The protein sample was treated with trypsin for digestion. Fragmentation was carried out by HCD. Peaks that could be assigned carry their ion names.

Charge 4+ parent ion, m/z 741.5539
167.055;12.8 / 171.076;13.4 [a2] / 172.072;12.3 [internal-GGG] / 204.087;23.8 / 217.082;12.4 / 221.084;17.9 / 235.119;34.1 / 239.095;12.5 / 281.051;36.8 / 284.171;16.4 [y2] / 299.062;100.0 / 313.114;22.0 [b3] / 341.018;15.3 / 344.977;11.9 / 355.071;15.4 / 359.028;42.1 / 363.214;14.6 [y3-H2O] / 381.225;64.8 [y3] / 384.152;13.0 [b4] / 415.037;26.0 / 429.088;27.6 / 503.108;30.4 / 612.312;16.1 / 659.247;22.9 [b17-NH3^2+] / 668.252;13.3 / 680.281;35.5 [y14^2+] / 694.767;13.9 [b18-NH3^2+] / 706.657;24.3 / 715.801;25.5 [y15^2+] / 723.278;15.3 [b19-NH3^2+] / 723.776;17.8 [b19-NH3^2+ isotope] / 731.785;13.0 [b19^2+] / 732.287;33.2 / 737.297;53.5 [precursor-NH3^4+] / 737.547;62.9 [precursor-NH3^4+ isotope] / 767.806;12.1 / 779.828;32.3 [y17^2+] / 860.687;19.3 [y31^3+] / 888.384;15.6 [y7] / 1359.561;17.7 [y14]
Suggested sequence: TD[Dehydrated]NAGDQHGGGGGGGGGAGAAGGGGGGENYDDPHK
Probability correct: 15%
Close rivals: TDNAGD[Dehydrated]QHGGGGGGGGGAGAAGGGGGGENYDDPHK - 15%
These differ only in where the modification sits.